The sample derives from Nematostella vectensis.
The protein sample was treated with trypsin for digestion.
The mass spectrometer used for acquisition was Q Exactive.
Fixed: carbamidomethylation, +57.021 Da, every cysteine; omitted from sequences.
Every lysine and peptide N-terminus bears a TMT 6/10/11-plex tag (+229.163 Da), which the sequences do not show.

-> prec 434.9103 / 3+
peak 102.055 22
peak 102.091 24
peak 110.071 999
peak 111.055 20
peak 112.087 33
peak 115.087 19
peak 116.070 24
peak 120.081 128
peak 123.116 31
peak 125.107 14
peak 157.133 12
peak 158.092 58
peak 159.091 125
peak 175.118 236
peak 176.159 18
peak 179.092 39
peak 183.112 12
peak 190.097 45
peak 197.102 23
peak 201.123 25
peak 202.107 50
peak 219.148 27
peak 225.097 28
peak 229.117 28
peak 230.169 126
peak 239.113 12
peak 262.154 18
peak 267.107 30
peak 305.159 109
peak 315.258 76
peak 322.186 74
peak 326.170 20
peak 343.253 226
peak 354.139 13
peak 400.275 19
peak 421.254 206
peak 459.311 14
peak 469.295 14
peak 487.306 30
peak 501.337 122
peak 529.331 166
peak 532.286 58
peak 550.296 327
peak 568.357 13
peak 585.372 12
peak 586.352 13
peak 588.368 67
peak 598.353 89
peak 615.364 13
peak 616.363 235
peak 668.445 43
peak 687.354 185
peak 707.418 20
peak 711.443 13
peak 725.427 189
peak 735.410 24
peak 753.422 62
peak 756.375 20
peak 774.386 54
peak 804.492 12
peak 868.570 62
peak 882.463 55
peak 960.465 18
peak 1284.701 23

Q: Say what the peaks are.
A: y1 175.118, y2 322.186, y3 421.254, y4 550.296, y5 687.354, y6 774.386, y7 960.465, b1 343.253, b2 529.331, b3 616.363, b4 753.422, b5 882.463, y1-NH3 158.092, y2-NH3 305.159, y4-H2O 532.286, y6-H2O 756.375, b3-H2O 598.353, b4-H2O 735.410, a1 315.258, a2 501.337, a3 588.368, a4 725.427, int SH-CO 197.102, int EV-CO 201.123, int SH 225.097, int EV 229.117, int HE-CO 239.113, int HE 267.107, int SHE 354.139, E immonium 102.055, H immonium 110.071, R-NH3 immonium 112.087, F immonium 120.081, W immonium 159.091, intact tag 230.169

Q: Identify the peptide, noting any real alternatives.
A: LWSHEVFR, probability 99%